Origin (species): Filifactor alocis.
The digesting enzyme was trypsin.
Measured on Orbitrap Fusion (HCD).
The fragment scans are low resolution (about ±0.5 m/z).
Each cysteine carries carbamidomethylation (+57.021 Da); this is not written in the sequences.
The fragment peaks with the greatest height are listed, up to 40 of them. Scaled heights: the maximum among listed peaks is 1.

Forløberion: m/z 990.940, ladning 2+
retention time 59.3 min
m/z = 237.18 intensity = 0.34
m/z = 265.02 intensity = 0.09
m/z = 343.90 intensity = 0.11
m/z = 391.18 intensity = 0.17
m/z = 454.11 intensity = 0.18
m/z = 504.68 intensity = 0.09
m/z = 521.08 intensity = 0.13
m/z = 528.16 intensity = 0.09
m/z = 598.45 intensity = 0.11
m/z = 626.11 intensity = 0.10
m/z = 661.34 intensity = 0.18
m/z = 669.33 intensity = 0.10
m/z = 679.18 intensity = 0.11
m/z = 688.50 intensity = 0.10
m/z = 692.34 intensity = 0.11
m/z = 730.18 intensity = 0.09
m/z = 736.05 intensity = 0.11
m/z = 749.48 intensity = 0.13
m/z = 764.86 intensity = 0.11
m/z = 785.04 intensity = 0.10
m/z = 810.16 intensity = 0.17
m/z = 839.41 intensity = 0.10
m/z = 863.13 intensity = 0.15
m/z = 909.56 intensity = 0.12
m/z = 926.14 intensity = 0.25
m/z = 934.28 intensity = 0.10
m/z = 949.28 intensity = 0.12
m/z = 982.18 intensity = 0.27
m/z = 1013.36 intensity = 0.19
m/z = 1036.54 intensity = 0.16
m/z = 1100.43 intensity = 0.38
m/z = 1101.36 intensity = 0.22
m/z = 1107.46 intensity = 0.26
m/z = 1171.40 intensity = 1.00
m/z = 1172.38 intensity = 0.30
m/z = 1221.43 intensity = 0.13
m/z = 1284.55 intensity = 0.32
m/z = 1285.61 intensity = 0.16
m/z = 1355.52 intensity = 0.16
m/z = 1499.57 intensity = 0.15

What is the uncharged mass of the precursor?
Using (m/z − 1.00728) × 2, the mass is 1979.865 Da.

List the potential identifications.
TYGCGSAIASSSM(+15.99)ATEMIK (confidence 95%)

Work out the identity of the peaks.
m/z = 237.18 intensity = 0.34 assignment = a2
m/z = 265.02 intensity = 0.09 assignment = b2
m/z = 343.90 intensity = 0.11 assignment = unknown
m/z = 391.18 intensity = 0.17 assignment = y3
m/z = 454.11 intensity = 0.18 assignment = a4
m/z = 504.68 intensity = 0.09 assignment = unknown
m/z = 521.08 intensity = 0.13 assignment = b5-H2O
m/z = 528.16 intensity = 0.09 assignment = unknown
m/z = 598.45 intensity = 0.11 assignment = unknown
m/z = 626.11 intensity = 0.10 assignment = b6
m/z = 661.34 intensity = 0.18 assignment = unknown
m/z = 669.33 intensity = 0.10 assignment = unknown
m/z = 679.18 intensity = 0.11 assignment = b7-H2O
m/z = 688.50 intensity = 0.10 assignment = unknown
m/z = 692.34 intensity = 0.11 assignment = y6
m/z = 730.18 intensity = 0.09 assignment = unknown
m/z = 736.05 intensity = 0.11 assignment = unknown
m/z = 749.48 intensity = 0.13 assignment = unknown
m/z = 764.86 intensity = 0.11 assignment = unknown
m/z = 785.04 intensity = 0.10 assignment = unknown
m/z = 810.16 intensity = 0.17 assignment = b8
m/z = 839.41 intensity = 0.10 assignment = y7
m/z = 863.13 intensity = 0.15 assignment = unknown
m/z = 909.56 intensity = 0.12 assignment = unknown
m/z = 926.14 intensity = 0.25 assignment = unknown
m/z = 934.28 intensity = 0.10 assignment = unknown
m/z = 949.28 intensity = 0.12 assignment = unknown
m/z = 982.18 intensity = 0.27 assignment = unknown
m/z = 1013.36 intensity = 0.19 assignment = y9
m/z = 1036.54 intensity = 0.16 assignment = unknown
m/z = 1100.43 intensity = 0.38 assignment = y10
m/z = 1101.36 intensity = 0.22 assignment = y10 isotope
m/z = 1107.46 intensity = 0.26 assignment = unknown
m/z = 1171.40 intensity = 1.00 assignment = y11
m/z = 1172.38 intensity = 0.30 assignment = y11 isotope
m/z = 1221.43 intensity = 0.13 assignment = unknown
m/z = 1284.55 intensity = 0.32 assignment = y12
m/z = 1285.61 intensity = 0.16 assignment = y12 isotope
m/z = 1355.52 intensity = 0.16 assignment = y13
m/z = 1499.57 intensity = 0.15 assignment = y15

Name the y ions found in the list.
y3, y6, y7, y9, y10, y11, y12, y13 and y15.